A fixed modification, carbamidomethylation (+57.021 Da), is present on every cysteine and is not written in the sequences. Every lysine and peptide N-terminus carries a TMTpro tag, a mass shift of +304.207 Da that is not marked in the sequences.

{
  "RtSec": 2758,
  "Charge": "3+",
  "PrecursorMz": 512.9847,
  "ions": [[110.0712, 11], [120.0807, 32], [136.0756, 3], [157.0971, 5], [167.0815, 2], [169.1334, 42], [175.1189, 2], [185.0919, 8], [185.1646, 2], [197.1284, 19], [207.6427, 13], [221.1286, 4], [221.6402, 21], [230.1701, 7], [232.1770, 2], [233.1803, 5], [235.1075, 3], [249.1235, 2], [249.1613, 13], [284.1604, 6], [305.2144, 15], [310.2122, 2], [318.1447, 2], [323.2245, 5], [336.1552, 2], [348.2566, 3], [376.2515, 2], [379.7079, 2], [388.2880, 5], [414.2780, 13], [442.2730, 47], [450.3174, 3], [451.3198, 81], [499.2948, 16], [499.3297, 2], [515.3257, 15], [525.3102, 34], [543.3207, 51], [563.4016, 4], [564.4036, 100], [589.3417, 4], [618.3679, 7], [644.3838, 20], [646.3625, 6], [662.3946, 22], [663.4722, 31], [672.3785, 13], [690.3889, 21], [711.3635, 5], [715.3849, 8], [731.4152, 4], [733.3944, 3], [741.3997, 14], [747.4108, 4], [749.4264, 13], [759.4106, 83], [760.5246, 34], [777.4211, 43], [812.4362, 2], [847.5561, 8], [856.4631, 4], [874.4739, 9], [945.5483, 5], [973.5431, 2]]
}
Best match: HTFSPVIK 0.99
Modified residues: only the fixed ones
Elemental formula: C60[13C]14H119N13[15N]4O17
Share of listed intensity explained: 83%
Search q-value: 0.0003
Measured neutral mass: 1535.932 Da
Stretches of unproven order: none
Fragment annotation:
| m/z | ion |
|---|---|
| 110.0712 | imm(H) |
| 120.0807 | imm(F) |
| 157.0971 | internal SP-CO |
| 167.0815 | internal SP-H2O |
| 169.1334 | internal PV-CO |
| 185.0919 | internal SP |
| 197.1284 | internal PV |
| 221.1286 | internal TF-CO |
| 221.6402 | b1 2+ |
| 235.1075 | internal FS |
| 249.1235 | internal TF |
| 284.1604 | internal SPV |
| 305.2144 | tag ion |
| 310.2122 | internal PVI |
| 318.1447 | internal TFS-H2O |
| 336.1552 | internal TFS |
| 414.2780 | a1 |
| 442.2730 | b1 |
| 451.3198 | y1 |
| 515.3257 | a2 |
| 525.3102 | b2-H2O |
| 543.3207 | b2 |
| 564.4036 | y2 |
| 662.3946 | a3 |
| 663.4722 | y3 |
| 672.3785 | b3-H2O |
| 690.3889 | b3 |
| 749.4264 | a4 |
| 759.4106 | b4-H2O |
| 760.5246 | y4 |
| 777.4211 | b4 |
| 847.5561 | y5 |
| 856.4631 | b5-H2O |
| 874.4739 | b5 |
| 945.5483 | a6 |
| 973.5431 | b6 |

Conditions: The analysed material came from Rattus norvegicus. Experimental condition: material: hippocampus; time: aged (70 weeks old at start); tmt mix: ethanol gavage and water gavage rats; fraction: 15. Cleavage enzyme: trypsin. For these measurements the instrument was Q Exactive HF.